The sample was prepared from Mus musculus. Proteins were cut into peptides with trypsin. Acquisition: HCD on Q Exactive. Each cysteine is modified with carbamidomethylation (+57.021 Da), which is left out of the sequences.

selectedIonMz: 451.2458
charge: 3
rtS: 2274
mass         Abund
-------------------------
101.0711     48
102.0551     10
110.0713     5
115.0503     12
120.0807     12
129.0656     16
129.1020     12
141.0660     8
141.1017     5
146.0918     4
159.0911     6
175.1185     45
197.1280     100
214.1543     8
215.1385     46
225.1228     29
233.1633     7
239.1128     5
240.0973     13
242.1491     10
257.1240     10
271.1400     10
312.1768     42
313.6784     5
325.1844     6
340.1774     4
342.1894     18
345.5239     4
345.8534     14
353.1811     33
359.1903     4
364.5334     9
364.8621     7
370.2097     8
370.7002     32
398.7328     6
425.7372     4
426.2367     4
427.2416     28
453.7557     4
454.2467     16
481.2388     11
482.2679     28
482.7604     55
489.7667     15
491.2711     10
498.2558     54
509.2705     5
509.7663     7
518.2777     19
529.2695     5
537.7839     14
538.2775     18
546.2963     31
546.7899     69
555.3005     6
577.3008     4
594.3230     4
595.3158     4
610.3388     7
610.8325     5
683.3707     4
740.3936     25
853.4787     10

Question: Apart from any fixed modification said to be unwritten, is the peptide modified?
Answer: Yes, modified as follows: a diglycine remnant of ubiquitin on K6.

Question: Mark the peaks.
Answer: 175.1185 y1 +R, 312.1768 y2 +H, 498.2558 y3 +W, 740.3936 y4 +K[+114.0429], 370.7002 y4²⁺, 853.4787 y5 +I, 427.2416 y5²⁺, 491.2711 y6²⁺ +Q, 555.3005 y7²⁺ +Q, 482.7604 y6-NH3²⁺, 546.7899 y7-NH3²⁺, 225.1228 b2-H2O, 353.1811 b3-H2O, 481.2388 b4-H2O, 594.3230 b5-H2O, 102.0551 a1, 215.1385 a2, 214.1543 internal LQ-CO, 242.1491 internal LQ, 257.1240 internal QQ, 370.2097 internal LQQ, 101.0711 immonium Q, 110.0713 immonium H, 159.0911 immonium W

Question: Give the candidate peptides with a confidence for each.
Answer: ELQQIK[+114.0429]WHR, probability 99%

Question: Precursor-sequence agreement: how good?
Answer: -0.1 ppm, based on a calculated m/z of 451.2458.

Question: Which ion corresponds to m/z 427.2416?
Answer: m/z 427.2416 is assigned as y5²⁺, that is, the last 5 residues (IKWHR), charge 2+.

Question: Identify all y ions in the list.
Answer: y1, y2, y3, y4, y5, y6 and y7.

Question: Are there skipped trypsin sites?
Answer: Zero missed sites.